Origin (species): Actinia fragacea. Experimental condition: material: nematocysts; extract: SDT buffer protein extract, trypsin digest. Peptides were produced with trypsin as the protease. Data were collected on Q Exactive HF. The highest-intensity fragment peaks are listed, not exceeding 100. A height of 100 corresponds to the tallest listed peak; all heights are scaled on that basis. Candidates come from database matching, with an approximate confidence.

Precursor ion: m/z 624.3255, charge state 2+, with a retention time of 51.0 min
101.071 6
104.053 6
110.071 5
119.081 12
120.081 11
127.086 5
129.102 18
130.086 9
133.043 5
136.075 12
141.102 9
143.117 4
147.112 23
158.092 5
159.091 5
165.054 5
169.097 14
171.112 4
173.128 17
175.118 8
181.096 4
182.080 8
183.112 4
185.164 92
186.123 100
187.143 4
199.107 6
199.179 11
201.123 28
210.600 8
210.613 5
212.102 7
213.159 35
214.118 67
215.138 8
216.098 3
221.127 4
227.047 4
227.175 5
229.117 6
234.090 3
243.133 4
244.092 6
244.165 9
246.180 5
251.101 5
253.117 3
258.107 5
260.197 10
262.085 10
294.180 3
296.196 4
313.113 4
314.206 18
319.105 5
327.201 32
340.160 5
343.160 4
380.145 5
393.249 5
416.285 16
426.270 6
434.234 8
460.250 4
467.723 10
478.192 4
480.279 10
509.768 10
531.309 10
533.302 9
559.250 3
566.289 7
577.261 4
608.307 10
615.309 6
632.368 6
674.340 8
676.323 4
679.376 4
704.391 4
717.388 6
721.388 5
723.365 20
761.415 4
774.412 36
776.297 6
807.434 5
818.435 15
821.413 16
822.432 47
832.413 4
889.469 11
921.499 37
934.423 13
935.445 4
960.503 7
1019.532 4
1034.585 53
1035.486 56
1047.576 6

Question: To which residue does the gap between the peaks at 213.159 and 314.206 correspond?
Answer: Subtraction gives 101.047, which matches the residue mass of threonine (T) (101.048).

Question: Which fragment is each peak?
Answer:
* 147.112 = y1
* 260.197 = y2
* 416.285 = y4
* 531.309 = y5
* 717.388 = y6
* 774.412 = y7
* 467.723 = y8++
* 1035.486 = y9
* 213.159 = b2
* 314.206 = b3
* 129.102 = y1-H2O
* 130.086 = y1-NH3
* 296.196 = b3-H2O
* 185.164 = a2
* 319.105 = internal-TC[Carbamidomethyl]G
* 133.043 = immonium C(cam)
* 159.091 = immonium W

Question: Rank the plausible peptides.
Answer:
  VITC[Carbamidomethyl]GWDGVIK	0.99
Further peaks fit a co-eluting peptide: NVLVVNESFVK (2+), giving b2 214.118, y2 246.180, b3 327.201, y3 393.249, b4 426.270, y4 480.279, y6 723.365, y7 822.432, y8 921.499, y9 1034.585